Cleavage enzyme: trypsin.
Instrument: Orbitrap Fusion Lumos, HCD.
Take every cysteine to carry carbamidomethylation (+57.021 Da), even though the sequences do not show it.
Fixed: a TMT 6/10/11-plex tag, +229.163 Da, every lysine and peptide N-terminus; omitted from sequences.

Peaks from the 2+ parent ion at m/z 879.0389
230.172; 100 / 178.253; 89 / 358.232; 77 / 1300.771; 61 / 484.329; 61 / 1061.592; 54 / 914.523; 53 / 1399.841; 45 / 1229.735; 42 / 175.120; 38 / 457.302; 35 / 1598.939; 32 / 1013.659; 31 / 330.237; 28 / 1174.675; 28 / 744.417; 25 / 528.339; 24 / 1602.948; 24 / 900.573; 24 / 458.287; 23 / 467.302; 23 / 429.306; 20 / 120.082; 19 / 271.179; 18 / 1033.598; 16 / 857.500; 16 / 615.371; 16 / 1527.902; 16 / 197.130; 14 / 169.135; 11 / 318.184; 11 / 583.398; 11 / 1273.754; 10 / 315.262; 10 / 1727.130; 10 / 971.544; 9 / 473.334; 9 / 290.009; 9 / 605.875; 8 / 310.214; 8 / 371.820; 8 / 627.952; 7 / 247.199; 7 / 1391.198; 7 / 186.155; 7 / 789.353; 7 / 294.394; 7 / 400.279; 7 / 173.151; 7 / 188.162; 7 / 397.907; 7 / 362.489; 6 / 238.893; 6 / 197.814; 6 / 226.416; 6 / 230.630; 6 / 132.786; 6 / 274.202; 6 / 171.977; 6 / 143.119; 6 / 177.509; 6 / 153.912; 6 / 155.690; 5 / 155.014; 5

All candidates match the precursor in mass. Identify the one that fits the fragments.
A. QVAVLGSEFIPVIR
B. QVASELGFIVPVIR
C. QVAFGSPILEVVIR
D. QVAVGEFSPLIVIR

Best fit: B
Match counts for b and y ions: 10 for A, 18 for B, 8 for C and 8 for D.

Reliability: 99%
Ion assignments: y1 175.120, y4 484.329, y5 583.398, y8 900.573, y9 1013.659, y11 1229.735, y12 1300.771, y13 1399.841, b1 358.232, b2 457.302, b3 528.339, b4 615.371, b5 744.417, b6 857.500, b7 914.523, b8 1061.592, b9 1174.675, b10 1273.754, y2-NH3 271.179, y4-NH3 467.302, a1 330.237, a2 429.306, a8 1033.598, internal-VP-CO 169.135, internal-VP 197.130, internal-IVP 310.214, internal-LGF 318.184, immonium F 120.082, intact tag 230.172